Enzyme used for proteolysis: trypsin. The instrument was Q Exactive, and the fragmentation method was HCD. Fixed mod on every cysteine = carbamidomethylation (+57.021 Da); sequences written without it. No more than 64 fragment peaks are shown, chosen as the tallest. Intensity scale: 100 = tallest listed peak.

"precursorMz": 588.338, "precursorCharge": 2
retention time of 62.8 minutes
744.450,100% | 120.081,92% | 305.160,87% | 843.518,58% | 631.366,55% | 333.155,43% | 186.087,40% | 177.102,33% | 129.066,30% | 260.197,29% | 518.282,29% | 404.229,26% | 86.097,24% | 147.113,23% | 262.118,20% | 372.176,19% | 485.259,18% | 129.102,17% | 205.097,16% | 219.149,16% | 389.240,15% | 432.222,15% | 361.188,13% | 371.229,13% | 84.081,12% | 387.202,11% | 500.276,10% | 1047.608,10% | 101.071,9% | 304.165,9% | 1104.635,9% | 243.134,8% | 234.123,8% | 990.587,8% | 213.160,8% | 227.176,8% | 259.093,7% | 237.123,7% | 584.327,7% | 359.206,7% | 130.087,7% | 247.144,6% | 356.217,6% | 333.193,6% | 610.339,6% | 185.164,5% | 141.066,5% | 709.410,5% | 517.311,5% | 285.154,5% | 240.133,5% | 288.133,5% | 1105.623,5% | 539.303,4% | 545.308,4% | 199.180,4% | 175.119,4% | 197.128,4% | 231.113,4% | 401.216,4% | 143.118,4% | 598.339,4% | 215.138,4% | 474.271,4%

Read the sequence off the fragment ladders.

The uncharged mass of the precursor at m/z 588.338 (2+) is 1174.661 Da.

y series, C-terminal residue first, counted from water plus a proton (19.018):
y1 147.113: +128.095 = K
y2 260.197: +113.084 = L/I
y3 389.240: +129.043 = E
y4 518.282: +129.042 = E
y5 631.366: +113.084 = L/I
y6 744.450: +113.084 = L/I
y7 843.518: +99.068 = V
y8 990.587: +147.069 = F
y9 1047.608: +57.021 = G
y10 1104.635: +57.027 = G
MH+ - last y ion: 71.03 = A

b-ion series, N-terminus onward, starting at 1.007 (a proton):
b? 129.066: +128.059 = a gap that could be Q, or A + G
b? 186.087: +57.021 = G
b? 333.155: +147.068 = F
b? 432.222: +99.067 = V
b? 545.308: +113.086 = L/I

The spectrum matches AGGFVLLEELK, whose calculated mass is 1174.660 Da. Note that the steps do not separate L from I.

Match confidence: 99%
Peak assignments: 147.113 y_1; 260.197 y_2; 389.240 y_3; 518.282 y_4; 631.366 y_5; 744.450 y_6; 843.518 y_7; 990.587 y_8; 1047.608 y_9; 1104.635 y_10; 129.066 b_2; 186.087 b_3; 333.155 b_4; 432.222 b_5; 545.308 b_6; 129.102 y_1-H2O; 130.087 y_1-NH3; 371.229 y_3-H2O; 500.276 y_4-H2O; 101.071 a_2; 305.160 a_4; 404.229 a_5; 517.311 a_6; 177.102 internal GF-CO; 185.164 internal VL-CO; 199.180 internal LL-CO; 205.097 internal GF; 213.160 internal VL; 215.138 internal LE-CO; 219.149 internal FV-CO; 227.176 internal LL; 243.134 internal LE; 247.144 internal FV; 259.093 internal EE; 262.118 internal GGF; 304.165 internal GFV; 356.217 internal LLE; 361.188 internal GGFV; 372.176 internal LEE; 485.259 internal LLEE; 84.081 imm. K-NH3; 86.097 imm. L/I; 120.081 imm. F